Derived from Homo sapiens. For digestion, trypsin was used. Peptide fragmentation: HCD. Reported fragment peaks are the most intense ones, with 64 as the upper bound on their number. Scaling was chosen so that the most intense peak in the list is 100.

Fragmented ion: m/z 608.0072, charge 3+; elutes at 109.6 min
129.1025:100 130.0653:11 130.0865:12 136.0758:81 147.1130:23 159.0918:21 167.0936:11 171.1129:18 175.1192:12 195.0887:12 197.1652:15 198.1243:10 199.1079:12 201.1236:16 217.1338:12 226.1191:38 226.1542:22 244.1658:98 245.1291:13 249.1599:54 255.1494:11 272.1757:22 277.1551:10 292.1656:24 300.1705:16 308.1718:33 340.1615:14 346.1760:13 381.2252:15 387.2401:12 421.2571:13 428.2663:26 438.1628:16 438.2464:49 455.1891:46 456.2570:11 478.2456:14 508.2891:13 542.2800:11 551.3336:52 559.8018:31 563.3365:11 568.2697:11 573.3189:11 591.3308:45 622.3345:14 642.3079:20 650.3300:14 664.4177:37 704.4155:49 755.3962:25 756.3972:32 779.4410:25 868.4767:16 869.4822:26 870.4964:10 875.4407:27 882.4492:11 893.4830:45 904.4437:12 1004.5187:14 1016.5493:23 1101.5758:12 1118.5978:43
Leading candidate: LYKWLPQNDLLGHPK (prob. 70%); or LYKWIPQNDLLGHPK (prob. 30%)
Mass alone cannot separate the I and L versions.
Annotation (first sequence): y1-H2O 129.1025 | y1-NH3 130.0865 | imm(Y) 136.0758 | y1 147.1130 | imm(W) 159.0918 | internal-GH-CO 167.0936 | internal-LG 171.1129 | internal-GH 195.0887 | internal-PQ-CO 198.1243 | internal-PQ 226.1191 | y2-H2O 226.1542 | y2 244.1658 | a2 249.1599 | internal-WL-CO 272.1757 | b2 277.1551 | internal-YK 292.1656 | internal-WL 300.1705 | internal-LGH 308.1718 | internal-PQN 340.1615 | y3 381.2252 | b3-H2O 387.2401 | internal-LLGH 421.2571 | internal-KWL 428.2663 | y4 438.2464 | internal-PQND 455.1891 | b7-H2O++ 456.2570 | internal-YKW 478.2456 | y5 551.3336 | y10++ 559.8018 | a4 563.3365 | internal-PQNDL 568.2697 | b4-H2O 573.3189 | b4 591.3308 | y6 664.4177 | b5 704.4155 | y7 779.4410 | y8 893.4830 | y9-NH3 1004.5187 | y10-NH3 1101.5758 | y10 1118.5978